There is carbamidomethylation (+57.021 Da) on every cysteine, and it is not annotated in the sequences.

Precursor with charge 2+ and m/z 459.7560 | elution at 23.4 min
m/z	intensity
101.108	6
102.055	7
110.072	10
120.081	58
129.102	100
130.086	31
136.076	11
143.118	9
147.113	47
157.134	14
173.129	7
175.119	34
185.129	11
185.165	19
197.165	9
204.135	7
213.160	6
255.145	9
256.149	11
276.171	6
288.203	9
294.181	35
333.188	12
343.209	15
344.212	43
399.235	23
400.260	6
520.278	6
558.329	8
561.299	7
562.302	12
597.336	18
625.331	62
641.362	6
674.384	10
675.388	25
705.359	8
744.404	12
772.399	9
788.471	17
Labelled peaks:
147.113	y(1) +K
294.181	y(2) +F
520.278	y(4) +PE
399.235	b(3) +RLE
625.331	b(5) +PE
772.399	b(6) +F
129.102	y(1)-H2O
130.086	y(1)-NH3
276.171	y(2)-H2O
597.336	a(5)
744.404	a(6)
101.108	immonium K
102.055	immonium E
120.081	immonium F
Match: RLEPEFK (confidence 0.95)
Modified residues: none; Monoisotopic mass: 917.4971 Da; Precursor mass error: +0.4 ppm; Matched intensity: 56%; Backbone bonds with an ion: 3 of 6; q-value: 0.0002; Precursor neutral mass: 917.497 Da; Order not fixed by the main ion series: R1-E3, P4-E5

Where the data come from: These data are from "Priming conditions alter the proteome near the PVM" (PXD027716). The sample analysed here came from Mus musculus. Sample conditions: strain: T. gondii ME49 expressing GFP and luciferase; material: bone marrow-derived dendritic cells; treatment: Toxoplasma gondii infection; time: 2 h post-infection. Digestion protease: trypsin. Instrument: Q Exactive HF, HCD.